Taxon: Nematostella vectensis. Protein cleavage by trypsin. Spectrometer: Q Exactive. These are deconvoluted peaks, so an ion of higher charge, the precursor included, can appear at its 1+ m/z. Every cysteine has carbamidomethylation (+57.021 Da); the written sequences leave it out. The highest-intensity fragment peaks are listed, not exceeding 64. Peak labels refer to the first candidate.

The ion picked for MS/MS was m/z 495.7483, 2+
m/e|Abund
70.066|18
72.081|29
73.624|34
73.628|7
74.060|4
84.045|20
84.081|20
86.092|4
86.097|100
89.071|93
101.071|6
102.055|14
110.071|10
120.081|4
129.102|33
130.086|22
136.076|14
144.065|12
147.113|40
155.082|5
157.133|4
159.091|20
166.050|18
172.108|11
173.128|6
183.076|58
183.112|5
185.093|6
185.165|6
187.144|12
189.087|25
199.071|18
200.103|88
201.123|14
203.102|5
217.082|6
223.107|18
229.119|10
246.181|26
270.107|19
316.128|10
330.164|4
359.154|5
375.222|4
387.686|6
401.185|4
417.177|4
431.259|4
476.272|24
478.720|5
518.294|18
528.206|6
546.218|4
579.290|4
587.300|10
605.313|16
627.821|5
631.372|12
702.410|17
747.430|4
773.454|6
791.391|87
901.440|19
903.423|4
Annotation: imm(V) (72.08) | imm(T) (74.06) | imm(E-H2O) (84.05) | imm(K-NH3) (84.08) | imm(Q) (101.07) | imm(E) (102.06) | y1-H2O (129.10) | y1-NH3 (130.09) | y1 (147.11) | imm(W) (159.09) | a2 (172.11) | b2-NH3 (183.08) | b2 (200.10) | int EV-CO (201.12) | int EV (229.12) | y2 (246.18) | int WE (316.13) | int TEV (330.16) | y3 (375.22) | y6-NH3++ (387.69) | int WET (417.18) | y4 (476.27) | int WETE (546.22) | y5-H2O (587.30) | y5 (605.31) | y6 (791.39) | y7-H2O (901.44)
Putative peptide: AQWETEVK
Confidence: confident, 99%
PTMs: none
Matched intensity: 53%
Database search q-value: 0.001
Protein: Aspartate aminotransferase (NEMVEDRAFT_v1g86861, A7RMR5)